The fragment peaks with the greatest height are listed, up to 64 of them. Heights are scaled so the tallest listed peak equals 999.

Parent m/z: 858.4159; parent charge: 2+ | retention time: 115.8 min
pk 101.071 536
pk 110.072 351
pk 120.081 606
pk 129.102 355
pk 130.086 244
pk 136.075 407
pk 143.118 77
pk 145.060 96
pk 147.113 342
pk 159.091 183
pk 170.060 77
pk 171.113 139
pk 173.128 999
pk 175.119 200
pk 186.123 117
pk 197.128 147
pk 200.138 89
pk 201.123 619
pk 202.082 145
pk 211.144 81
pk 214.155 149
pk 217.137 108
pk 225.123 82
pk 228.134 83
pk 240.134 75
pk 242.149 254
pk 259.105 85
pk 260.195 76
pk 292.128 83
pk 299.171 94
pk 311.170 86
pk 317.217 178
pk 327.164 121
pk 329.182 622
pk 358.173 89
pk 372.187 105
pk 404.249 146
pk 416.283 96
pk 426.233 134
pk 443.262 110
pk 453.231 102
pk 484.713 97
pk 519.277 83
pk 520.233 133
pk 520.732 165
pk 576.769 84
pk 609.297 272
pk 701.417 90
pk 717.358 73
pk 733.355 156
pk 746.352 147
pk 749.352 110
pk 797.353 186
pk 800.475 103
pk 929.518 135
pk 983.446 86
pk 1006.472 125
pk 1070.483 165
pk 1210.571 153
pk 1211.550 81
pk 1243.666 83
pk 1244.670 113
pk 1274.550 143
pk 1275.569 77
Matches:
- SIQLGFSSVMM[Oxidation]DGSLK (confidence 50%)
- SIQLGFSSVM[Oxidation]MDGSLK (confidence 45%)
Observed mass: 1714.817 Da
Interpreted peaks, taking the likeliest candidate:
101.071 Q immonium
120.081 F immonium
129.102 y1-18
130.086 y1-17
147.113 y1
173.128 a2
201.123 b2
260.195 y2
292.128 GFS internal
299.171 QLG internal
311.170 b3-18
329.182 b3
404.249 y4
519.277 y5
733.355 y7-64
749.352 y14-18^2+
797.353 y7
983.446 y9
1070.483 y10
1210.571 y12-64

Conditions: Proteins were subjected to digestion with trypsin. MS2 spectra: HCD, acquired on Q Exactive.